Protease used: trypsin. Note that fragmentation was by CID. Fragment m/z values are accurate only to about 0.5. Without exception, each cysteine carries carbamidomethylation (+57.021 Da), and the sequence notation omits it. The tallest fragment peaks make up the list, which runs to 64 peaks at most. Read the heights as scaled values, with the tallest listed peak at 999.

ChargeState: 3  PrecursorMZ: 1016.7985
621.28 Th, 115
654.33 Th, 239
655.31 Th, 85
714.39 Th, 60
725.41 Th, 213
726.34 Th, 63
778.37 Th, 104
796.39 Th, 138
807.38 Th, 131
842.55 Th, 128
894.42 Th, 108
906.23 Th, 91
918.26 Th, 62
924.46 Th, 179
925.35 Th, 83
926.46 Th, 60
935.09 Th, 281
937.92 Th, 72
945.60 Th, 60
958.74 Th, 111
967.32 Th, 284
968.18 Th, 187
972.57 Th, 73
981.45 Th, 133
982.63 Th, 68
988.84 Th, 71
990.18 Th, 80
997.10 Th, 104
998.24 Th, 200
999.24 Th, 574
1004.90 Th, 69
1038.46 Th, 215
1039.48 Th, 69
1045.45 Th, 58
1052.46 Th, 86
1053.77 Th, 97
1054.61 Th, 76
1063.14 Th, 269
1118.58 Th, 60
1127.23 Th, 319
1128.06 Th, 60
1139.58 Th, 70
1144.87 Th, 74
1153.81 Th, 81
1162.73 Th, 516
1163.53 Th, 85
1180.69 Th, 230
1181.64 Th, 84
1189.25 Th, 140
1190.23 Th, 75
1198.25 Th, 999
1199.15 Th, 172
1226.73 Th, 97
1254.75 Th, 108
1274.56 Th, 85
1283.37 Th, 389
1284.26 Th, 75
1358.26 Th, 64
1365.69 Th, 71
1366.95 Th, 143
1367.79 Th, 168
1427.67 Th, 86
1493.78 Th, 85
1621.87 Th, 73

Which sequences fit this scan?
SLDPAGLAAQQQGQQQGGSSTGSSGEGGSSSAR [0.99]

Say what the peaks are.
621.28 y7, 654.33 b7, 655.31 b7 isotope, 714.39 y17(2+), 725.41 b8, 726.34 b8 isotope, 778.37 y18(2+) or b9-H2O, 796.39 b9, 807.38 y9, 842.55 y19(2+), 894.42 y10, 924.46 b10, 925.35 b10 isotope, 935.09 y21(2+), 981.45 y11, 982.63 y11 isotope, 997.10 b21-H2O(2+), 999.24 y22(2+), 1038.46 y12, 1039.48 y12 isotope, 1052.46 b11, 1063.14 y23(2+), 1127.23 y24(2+), 1139.58 y13, 1162.73 y25(2+), 1180.69 b12, 1181.64 b12 isotope, 1189.25 y26-H2O(2+), 1198.25 y26(2+), 1254.75 y27(2+), 1283.37 y28(2+), 1358.26 y30-H2O(2+), 1365.69 b14, 1427.67 y17, 1493.78 b15, 1621.87 b16